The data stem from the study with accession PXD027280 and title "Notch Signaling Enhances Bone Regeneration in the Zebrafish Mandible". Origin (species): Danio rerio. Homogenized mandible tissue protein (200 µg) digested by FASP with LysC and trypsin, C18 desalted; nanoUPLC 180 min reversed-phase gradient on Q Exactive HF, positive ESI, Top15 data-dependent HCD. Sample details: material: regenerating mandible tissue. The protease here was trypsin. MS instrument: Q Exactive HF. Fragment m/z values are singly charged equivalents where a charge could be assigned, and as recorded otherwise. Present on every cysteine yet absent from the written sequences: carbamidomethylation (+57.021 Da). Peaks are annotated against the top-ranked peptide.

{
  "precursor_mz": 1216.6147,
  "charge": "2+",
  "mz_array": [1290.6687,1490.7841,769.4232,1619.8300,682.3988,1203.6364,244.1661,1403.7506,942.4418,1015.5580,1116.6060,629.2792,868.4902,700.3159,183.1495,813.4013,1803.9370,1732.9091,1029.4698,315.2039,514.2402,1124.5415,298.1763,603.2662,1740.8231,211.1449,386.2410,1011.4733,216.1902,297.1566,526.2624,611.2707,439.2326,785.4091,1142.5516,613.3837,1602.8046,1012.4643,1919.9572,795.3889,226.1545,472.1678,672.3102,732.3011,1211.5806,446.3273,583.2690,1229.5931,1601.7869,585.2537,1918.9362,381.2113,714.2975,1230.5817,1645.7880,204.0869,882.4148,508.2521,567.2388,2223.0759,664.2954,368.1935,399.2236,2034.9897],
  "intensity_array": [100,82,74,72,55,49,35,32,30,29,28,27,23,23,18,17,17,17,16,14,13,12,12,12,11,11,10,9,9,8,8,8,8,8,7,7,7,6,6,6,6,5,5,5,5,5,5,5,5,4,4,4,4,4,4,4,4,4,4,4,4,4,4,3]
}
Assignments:
- a2, 183.1495
- b2, 211.1449
- y2-H2O, 226.1545
- y2, 244.1661
- internal-PAQ, 297.1566
- b3, 298.1763
- y3, 315.2039
- internal-PAQA, 368.1935
- b4-H2O, 381.2113
- y4, 386.2410
- b4, 399.2236
- internal-PAQAA, 439.2326
- b6-H2O, 611.2707
- b6, 629.2792
- b7, 700.3159
- y8, 769.4232
- a8, 785.4091
- b8-H2O, 795.3889
- b8, 813.4013
- y9, 868.4902
- b9, 942.4418
- b10-H2O, 1011.4733
- y10, 1015.5580
- b10, 1029.4698
- y11, 1116.6060
- b11-H2O, 1124.5415
- b11, 1142.5516
- y12, 1203.6364
- b12-H2O, 1211.5806
- b12, 1229.5931
- y13, 1290.6687
- y14, 1403.7506
- y15, 1490.7841
- y16-NH3, 1602.8046
- y16, 1619.8300
- b16-H2O, 1645.7880
- y17, 1732.9091
- y18, 1803.9370
- b19, 1918.9362
Putative IDs:
#1 PISTDDALESLSSTFVSPAQAAPK (confident, 99%)
Monoisotopic mass: 2431.2118 Da
Precursor mass error: +1.2 ppm
Cleavages seen: 18 of 23
Order not shown by the fragments: P1-I2, S17-A19, P23-K24